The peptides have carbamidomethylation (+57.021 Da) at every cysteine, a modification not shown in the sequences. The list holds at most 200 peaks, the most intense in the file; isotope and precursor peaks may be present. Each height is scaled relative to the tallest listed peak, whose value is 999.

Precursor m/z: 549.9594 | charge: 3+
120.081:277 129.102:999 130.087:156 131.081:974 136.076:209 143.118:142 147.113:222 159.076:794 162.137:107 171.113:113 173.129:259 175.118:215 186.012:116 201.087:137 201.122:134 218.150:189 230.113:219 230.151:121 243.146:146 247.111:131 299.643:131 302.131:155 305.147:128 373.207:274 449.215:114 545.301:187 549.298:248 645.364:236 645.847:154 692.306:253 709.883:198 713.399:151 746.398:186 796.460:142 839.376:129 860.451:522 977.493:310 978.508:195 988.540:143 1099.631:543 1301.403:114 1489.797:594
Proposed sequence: SAAETVTKGGIM[+15.9949]LPEK (very strong)
Monoisotopic mass: 1646.8549 Da | Share of listed intensity explained: 65% | Bonds covered: 9 of 15 | Observed mass: 1646.856 Da | Stretches of unproven order: S1-A2, T5-V6, I11-L13, P14-E15
Peak assignments: 129.102 = y1-H2O; 130.087 = y1-NH3; 131.081 = a2; 143.118 = internal GI-CO; 147.113 = y1; 159.076 = b2; 171.113 = internal GI; 173.129 = internal TV-CO; 201.087 = internal AE; 201.122 = internal TV; 230.113 = b3; 230.151 = internal TK; 243.146 = internal KGG; 302.131 = internal AET; 373.207 = y3; 545.301 = y10++; 645.364 = y12++; 709.883 = y13++; 746.398 = y6; 796.460 = y8-CH4SO; 860.451 = y8; 988.540 = y9; 1489.797 = y14

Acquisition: Sample details: organism: Chlorocebus sabaeus and SARS-CoV-2; strain: Vero E6 cells; virus isolate Italy-INMI1; material: cells; treatment: SARS-CoV-2 infection; dose: multiplicity of infection 0.01; time: 4 days post-infection. The proteins had been digested by trypsin. The mass spectrometer used for acquisition was Q Exactive HF.